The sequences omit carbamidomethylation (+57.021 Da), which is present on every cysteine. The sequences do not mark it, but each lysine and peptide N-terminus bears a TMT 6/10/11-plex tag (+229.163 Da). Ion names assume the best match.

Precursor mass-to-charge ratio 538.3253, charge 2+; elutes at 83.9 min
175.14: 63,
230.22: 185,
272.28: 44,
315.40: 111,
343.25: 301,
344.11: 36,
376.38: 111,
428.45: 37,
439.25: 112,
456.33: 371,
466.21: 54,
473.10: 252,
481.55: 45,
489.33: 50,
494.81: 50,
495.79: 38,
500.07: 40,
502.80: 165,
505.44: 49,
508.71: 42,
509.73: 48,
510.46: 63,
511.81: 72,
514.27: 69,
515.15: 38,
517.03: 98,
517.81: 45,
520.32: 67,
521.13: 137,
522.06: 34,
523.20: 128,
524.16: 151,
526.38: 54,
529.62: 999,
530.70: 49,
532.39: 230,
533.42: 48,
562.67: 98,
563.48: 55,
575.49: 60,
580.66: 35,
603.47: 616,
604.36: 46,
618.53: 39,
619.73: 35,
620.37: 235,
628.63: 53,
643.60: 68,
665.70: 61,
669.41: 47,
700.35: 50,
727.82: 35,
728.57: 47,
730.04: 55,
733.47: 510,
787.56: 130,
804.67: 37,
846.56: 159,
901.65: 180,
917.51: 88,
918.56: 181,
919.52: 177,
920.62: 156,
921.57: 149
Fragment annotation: 175.14: y1, 272.28: y2-NH3, 315.40: a1, 343.25: b1, 376.38: y3, 428.45: a2, 456.33: b2, 529.62: precursor-H2O++, 575.49: a3, 603.47: b3, 604.36: b3 M+1, 620.37: y5, 733.47: y6, 787.56: b5, 901.65: b6
Candidates, best first:
1) LLFPSNR: 99%
Mods: only the fixed ones
Molecular formula: C47[13C]4H83N12[15N]O12
Calculated mass: 1074.6389 Da
Intensity explained: 48%
Taxon: Homo sapiens
Order not shown by the fragments: none

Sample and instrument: organism=Homo sapiens. Proteolysis was carried out with trypsin. For these measurements the instrument was Orbitrap Fusion Lumos and fragmentation was done by CID. Fragment m/z values are accurate only to about 0.5.